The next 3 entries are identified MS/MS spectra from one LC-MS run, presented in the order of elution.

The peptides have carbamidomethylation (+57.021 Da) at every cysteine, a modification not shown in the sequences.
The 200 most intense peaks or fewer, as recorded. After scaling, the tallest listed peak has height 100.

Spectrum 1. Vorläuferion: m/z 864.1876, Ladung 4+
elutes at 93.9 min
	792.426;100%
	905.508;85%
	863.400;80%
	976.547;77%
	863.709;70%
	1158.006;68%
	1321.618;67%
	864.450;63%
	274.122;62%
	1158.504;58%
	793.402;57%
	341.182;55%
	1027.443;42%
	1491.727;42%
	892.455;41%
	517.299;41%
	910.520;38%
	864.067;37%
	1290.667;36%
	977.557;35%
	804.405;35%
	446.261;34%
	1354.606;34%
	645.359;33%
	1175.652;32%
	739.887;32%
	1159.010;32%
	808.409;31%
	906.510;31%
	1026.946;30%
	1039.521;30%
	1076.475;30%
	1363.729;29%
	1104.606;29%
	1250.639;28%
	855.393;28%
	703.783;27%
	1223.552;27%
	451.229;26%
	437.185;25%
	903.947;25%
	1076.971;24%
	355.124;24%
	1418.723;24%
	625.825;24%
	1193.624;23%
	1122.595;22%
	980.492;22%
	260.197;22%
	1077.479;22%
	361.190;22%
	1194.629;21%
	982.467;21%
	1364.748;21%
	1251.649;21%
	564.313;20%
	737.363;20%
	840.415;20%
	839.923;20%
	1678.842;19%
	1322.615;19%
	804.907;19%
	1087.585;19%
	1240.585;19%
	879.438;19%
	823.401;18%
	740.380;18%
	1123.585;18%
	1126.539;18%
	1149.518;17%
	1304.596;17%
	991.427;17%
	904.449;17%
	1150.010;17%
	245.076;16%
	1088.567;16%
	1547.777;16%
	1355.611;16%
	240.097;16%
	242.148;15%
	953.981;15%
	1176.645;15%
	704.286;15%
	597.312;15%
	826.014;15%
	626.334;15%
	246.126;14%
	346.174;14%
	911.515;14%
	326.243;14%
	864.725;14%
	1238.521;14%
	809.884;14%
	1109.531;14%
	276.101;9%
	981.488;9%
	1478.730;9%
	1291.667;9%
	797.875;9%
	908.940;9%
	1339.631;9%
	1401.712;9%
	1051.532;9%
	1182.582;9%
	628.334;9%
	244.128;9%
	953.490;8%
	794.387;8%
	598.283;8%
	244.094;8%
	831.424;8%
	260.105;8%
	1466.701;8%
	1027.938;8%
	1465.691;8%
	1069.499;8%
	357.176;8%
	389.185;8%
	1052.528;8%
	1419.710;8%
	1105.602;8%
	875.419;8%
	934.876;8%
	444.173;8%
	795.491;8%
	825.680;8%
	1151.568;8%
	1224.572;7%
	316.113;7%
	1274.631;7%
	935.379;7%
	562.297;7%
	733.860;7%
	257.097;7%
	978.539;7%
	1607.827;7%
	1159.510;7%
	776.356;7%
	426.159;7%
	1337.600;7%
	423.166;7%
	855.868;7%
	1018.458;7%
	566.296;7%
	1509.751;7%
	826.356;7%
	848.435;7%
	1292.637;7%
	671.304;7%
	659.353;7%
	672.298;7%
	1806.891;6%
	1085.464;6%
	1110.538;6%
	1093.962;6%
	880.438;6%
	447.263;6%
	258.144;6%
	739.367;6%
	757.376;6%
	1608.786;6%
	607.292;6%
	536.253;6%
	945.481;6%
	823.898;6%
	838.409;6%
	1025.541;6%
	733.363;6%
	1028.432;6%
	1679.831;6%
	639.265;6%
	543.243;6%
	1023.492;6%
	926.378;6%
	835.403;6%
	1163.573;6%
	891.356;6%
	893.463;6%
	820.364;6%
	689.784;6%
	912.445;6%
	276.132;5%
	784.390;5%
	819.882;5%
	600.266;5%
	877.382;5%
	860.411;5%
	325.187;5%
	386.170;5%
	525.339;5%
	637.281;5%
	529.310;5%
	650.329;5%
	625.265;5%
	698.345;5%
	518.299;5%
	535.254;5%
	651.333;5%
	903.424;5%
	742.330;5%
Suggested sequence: VLLQANRDPDAGIDEAQVEQDAQALFQAGELK via the M+1 peak
Chance of being right: 0.90
Theoretical neutral mass: 3451.7219 Da
Matched intensity: 36%
Residues the ladder does not order: V1-L3, Q4-A5, N6-R7, P9-D10, G29-E30, L31-K32
Fragment assignments:
mz,ion
260.197,y2
446.261,y4
517.299,y5
645.359,y6
792.426,y7
905.508,y8
976.547,y9
1104.606,y10
1175.652,y11
1290.667,y12
1418.723,y13
1547.777,y14
326.243,b3
525.339,b5
795.491,b7
910.520,b8
1122.595,b10
1193.624,b11
597.312,b11²⁺
1250.639,b12
625.825,b12²⁺
1363.729,b13
739.887,b14²⁺
1607.827,b15
804.405,b15²⁺
1678.842,b16
839.923,b16²⁺
1806.891,b17
903.947,b17²⁺
953.490,b18²⁺
1274.631,b24²⁺
628.334,y6-NH3
1087.585,y10-NH3
1401.712,y13-NH3
879.438,y16-NH3²⁺
1491.727,y28-NH3²⁺
831.424,b16-NH3²⁺
242.148,int(LQ)
244.094,int(QD)
245.076,int(DE)
276.132,int(FQ)
316.113,int(DEA)
357.176,int(QVE)
386.170,int(DAQA)
444.173,int(DEAQ)
447.263,y4 13C
518.299,y5 13C
804.907,b15²⁺ 13C
904.449,b17²⁺ 13C
906.510,y8 13C
977.557,y9 13C
1105.602,y10 13C
1194.629,b11 13C
1251.649,b12 13C
1291.667,y12 13C
1679.831,b16 13C

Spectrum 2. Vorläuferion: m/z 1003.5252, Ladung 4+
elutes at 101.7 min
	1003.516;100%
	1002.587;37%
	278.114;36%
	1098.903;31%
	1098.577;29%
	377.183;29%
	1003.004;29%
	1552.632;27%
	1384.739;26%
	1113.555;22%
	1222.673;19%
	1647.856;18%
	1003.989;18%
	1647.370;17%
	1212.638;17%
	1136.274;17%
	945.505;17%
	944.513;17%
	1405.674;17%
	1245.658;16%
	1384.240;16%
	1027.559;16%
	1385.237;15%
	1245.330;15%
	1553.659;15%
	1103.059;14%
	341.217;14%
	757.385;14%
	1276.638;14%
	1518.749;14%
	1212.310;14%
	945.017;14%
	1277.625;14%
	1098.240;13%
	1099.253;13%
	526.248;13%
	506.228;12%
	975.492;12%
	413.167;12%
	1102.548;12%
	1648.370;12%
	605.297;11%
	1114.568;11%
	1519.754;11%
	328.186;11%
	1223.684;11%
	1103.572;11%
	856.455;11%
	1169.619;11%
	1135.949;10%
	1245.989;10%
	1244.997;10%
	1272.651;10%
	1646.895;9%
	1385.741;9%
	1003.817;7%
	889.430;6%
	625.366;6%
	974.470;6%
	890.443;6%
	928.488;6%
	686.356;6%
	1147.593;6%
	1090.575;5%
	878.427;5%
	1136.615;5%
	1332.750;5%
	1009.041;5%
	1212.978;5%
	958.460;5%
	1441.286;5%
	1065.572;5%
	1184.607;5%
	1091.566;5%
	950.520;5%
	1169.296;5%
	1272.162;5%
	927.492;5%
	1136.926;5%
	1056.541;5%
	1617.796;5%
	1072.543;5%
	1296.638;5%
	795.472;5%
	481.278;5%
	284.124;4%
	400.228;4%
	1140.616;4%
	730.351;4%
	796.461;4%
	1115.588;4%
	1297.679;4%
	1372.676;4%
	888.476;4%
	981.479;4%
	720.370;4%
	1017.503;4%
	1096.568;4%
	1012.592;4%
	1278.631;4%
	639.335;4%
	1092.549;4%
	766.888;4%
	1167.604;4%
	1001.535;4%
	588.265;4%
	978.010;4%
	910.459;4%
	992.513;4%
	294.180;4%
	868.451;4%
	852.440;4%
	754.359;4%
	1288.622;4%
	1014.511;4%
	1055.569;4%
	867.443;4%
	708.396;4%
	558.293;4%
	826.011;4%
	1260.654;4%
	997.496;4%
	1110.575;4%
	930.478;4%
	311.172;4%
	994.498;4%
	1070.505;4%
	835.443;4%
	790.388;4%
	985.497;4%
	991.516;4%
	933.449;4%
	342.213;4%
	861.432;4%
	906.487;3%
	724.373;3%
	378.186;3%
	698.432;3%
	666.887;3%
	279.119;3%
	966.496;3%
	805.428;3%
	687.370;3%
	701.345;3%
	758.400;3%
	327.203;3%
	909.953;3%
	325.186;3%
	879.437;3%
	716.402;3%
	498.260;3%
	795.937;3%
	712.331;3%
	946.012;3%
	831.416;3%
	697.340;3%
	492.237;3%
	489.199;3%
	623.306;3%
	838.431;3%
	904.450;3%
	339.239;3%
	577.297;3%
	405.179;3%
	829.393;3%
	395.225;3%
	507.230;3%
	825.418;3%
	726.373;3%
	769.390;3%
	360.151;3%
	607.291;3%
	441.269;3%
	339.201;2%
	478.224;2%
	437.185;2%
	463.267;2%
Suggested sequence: NYVEVLPADEIPKPIKPPTYQVLEYGEAVAQYTFK via the M+1 peak
Chance of being right: 0.90
Theoretical neutral mass: 4009.0765 Da
Matched intensity: 41%
Residues the ladder does not order: N1-Y2, P7-I11, P12-K16, P17-Q21, F34-K35
Fragment assignments:
mz,ion
294.180,y2
395.225,y3
558.293,y4
686.356,y5
757.385,y6
856.455,y7
927.492,y8
1056.541,y9
1113.555,y10
1276.638,y11
1405.674,y12
1518.749,y13
1617.796,y14
1102.548,y19²⁺
1384.240,y24²⁺
1646.895,y29²⁺
1098.240,y29³⁺
1135.949,y30³⁺
1244.997,y33³⁺
278.114,b2
377.183,b3
506.228,b4
605.297,b5
838.431,y7-H2O
910.459,y8-NH3
360.151,b3-NH3
489.199,b4-NH3
588.265,b5-NH3
701.345,b6-NH3
868.451,b8-H2O
726.373,b13-NH3²⁺
577.297,a5
284.124,int(PAD)
328.186,int(VEV)
339.239,int(IPK)
341.217,int(QVL)
413.167,int(PADE)
441.269,int(VEVL)
526.248,int(PADEI)
623.306,int(PADEIP)
279.119,b2 13C
378.186,b3 13C
507.230,b4 13C
928.488,y8 13C
1098.577,y29³⁺ 13C
1098.903,y29³⁺ 13C2
1103.059,y19²⁺ 13C
1114.568,y10 13C
1136.274,y30³⁺ 13C
1136.615,y30³⁺ 13C2
1245.330,y33³⁺ 13C
1245.658,y33³⁺ 13C2
1245.989,y33³⁺ 13C3
1384.739,y24²⁺ 13C
1385.237,y24²⁺ 13C2
1385.741,y24²⁺ 13C3
1519.754,y13 13C

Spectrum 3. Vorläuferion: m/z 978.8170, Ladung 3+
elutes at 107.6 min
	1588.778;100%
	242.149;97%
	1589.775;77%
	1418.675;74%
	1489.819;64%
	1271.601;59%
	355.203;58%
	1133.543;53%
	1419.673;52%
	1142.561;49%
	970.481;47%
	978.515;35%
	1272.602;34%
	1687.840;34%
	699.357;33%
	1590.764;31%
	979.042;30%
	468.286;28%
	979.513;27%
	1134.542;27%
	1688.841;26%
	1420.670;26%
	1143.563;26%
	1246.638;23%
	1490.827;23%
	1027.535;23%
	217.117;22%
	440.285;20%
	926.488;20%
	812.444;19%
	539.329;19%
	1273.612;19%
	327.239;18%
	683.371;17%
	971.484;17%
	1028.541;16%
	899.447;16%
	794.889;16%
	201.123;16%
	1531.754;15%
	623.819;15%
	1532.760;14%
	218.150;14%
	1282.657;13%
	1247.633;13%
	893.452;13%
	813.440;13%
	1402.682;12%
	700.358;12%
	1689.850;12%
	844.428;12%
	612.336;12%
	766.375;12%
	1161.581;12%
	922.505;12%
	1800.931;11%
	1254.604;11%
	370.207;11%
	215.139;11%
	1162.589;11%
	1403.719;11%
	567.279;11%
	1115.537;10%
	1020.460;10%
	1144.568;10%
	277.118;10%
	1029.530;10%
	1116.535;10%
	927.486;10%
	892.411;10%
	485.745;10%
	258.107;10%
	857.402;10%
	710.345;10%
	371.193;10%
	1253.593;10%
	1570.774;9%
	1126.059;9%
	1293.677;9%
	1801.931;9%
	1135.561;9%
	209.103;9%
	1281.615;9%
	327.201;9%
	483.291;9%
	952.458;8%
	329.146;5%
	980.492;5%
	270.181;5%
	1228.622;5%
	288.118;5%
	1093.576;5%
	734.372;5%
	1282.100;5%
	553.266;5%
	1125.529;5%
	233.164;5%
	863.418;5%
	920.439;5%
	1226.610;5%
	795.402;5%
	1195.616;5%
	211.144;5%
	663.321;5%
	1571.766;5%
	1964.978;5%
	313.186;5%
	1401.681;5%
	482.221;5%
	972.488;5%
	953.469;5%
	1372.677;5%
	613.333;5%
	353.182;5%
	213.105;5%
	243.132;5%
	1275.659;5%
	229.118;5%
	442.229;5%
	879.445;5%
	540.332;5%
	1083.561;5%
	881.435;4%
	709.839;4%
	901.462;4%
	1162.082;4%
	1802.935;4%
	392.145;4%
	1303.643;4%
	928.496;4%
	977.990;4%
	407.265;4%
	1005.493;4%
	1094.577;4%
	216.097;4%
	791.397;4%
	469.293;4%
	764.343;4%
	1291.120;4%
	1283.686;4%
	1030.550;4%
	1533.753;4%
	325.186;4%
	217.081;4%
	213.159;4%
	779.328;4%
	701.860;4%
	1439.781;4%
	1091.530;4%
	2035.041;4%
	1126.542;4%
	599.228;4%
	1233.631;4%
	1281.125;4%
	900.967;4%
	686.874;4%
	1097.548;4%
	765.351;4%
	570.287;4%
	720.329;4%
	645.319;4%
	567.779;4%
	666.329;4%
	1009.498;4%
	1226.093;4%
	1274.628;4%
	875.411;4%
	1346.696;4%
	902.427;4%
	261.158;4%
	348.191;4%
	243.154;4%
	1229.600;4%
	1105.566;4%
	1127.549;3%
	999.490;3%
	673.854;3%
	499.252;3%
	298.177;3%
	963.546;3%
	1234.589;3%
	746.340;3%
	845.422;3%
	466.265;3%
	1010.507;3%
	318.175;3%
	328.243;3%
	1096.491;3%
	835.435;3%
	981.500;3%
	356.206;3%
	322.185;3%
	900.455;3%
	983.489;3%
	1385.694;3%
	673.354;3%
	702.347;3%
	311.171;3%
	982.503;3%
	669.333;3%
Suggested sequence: IGALQEASEAYLVGLFEDTNLCAIHAK via the M+1 peak
Chance of being right: 0.90
Theoretical neutral mass: 2932.4641 Da
Matched intensity: 69%
Residues the ladder does not order: I1-A3, L4-Q5, S8-E9, A26-K27
Fragment assignments:
mz,ion
218.150,y2
355.203,y3
468.286,y4
539.329,y5
699.357,y6
812.444,y7
926.488,y8
1027.535,y9
1142.561,y10
1271.601,y11
1418.675,y12
709.839,y12²⁺
1531.754,y13
766.375,y13²⁺
1588.778,y14
794.889,y14²⁺
1687.840,y15
844.428,y15²⁺
1800.931,y16
900.967,y16²⁺
2035.041,y18
1126.059,y20²⁺
1161.581,y21²⁺
1226.093,y22²⁺
242.149,b3
483.291,b5
612.336,b6
683.371,b7
899.447,b9
970.481,b10
1133.543,b11
1246.638,b12
201.123,y2-NH3
1125.529,y10-NH3
1253.593,y11-H2O
1570.774,y14-H2O
1009.498,y18-NH3²⁺
1281.125,y23-H2O²⁺
1281.615,y23-NH3²⁺
1401.681,y26-H2O²⁺
466.265,b5-NH3
881.435,b9-H2O
1115.537,b11-H2O
1228.622,b12-H2O
1229.600,b12-NH3
1385.694,b14-NH3
209.103,int(HA)
213.159,int(LV)
216.097,int(TN)
217.081,int(SE)
233.164,int(LF-CO)
258.107,int(QE)
261.158,int(LF)
270.181,int(LVG)
277.118,int(FE)
288.118,int(EAS)
313.186,int(ALQ)
322.185,int(AIH)
329.146,int(QEA)
348.191,int(AYL)
353.182,int(LQE-H2O)
370.207,int(GALQ)
371.193,int(LQE)
392.145,int(FED)
442.229,int(ALQE)
482.221,int(CAIH)
243.154,b3 13C
356.206,y3 13C
469.293,y4 13C
540.332,y5 13C
700.358,y6 13C
710.345,y12²⁺ 13C
813.440,y7 13C
900.455,b9 13C
901.462,y16²⁺ 13C
927.486,y8 13C
928.496,y8 13C2
971.484,b10 13C
972.488,b10 13C2
1028.541,y9 13C
1116.535,b11-H2O 13C
1126.542,y10-NH3 13C
1127.549,y10-NH3 13C2
1134.542,b11 13C
1143.563,y10 13C
1144.568,y10 13C2
1162.082,y21²⁺ 13C
1162.589,y21²⁺ 13C2
1247.633,b12 13C
1254.604,y11-H2O 13C
1272.602,y11 13C
1273.612,y11 13C2
1419.673,y12 13C
1420.670,y12 13C2
1532.760,y13 13C
1533.753,y13 13C2
1571.766,y14-H2O 13C
1589.775,y14 13C
1688.841,y15 13C
1689.850,y15 13C2
1801.931,y16 13C
1802.935,y16 13C2

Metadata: The sample comes from Homo sapiens. Experimental condition: material: lung tissue; clinical group: lung adenocarcinoma tumor; method: nanoLC-MS/MS, Q Exactive Plus, data-dependent, label-free. Method used for fragmentation: HCD.